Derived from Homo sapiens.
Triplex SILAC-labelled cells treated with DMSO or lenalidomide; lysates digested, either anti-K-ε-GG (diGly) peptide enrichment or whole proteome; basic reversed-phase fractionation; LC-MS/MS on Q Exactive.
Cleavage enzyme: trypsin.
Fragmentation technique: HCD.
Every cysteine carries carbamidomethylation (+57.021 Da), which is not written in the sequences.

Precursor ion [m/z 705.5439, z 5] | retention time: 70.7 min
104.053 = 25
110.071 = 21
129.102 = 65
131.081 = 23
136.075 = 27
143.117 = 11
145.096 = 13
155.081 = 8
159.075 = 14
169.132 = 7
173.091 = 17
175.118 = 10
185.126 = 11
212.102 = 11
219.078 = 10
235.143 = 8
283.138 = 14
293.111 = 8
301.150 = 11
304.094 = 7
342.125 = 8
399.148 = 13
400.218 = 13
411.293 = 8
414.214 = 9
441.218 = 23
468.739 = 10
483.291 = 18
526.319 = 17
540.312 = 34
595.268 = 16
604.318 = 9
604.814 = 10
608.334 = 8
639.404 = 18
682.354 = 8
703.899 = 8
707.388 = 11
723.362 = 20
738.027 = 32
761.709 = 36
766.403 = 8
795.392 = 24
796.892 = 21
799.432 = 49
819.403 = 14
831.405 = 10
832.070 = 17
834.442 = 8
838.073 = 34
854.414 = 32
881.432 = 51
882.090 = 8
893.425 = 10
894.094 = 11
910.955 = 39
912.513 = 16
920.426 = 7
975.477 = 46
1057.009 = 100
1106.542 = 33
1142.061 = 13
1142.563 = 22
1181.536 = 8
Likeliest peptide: SAKPVGPEDMGATAVYELDTEKERDAQAIFER, probability 0.99
Modifications: none; Formula: C151H239N41O54S; Theoretical neutral mass: 3522.6937 Da; Precursor error: -3.0 ppm; Bonds covered: 16 of 31; Source protein: E3 ubiquitin-protein ligase RNF113A (RNF113A, O15541); Order not fixed by the main ion series: S1-A2, K3-V5, P7-E8, G11-A12, T20-D25, A26-E31
Peak assignments: {"Imm-M": 104.053, "a2": 131.081, "Imm-Y": 136.075, "internal-AT-CO": 145.096, "internal-GP": 155.081, "b2": 159.075, "internal-AT": 173.091, "y1": 175.118, "internal-AI": 185.126, "internal-YE": 293.111, "internal-GATA": 301.150, "internal-DMG": 304.094, "internal-PED": 342.125, "internal-GPED": 399.148, "b9(2+)": 441.218, "b5": 483.291, "b6": 540.312, "internal-PVGPED": 595.268, "y18(3+)": 738.027, "y19(3+)": 761.709, "b8": 766.403, "y20(3+)": 795.392, "y13(2+)": 796.892, "y7": 834.442, "y22(3+)": 838.073, "y14(2+)": 854.414, "b9": 881.432, "y15(2+)": 910.955, "y16(2+)": 975.477, "y17(2+)": 1057.009, "y18(2+)": 1106.542, "y19(2+)": 1142.061, "y19(2+)+i": 1142.563}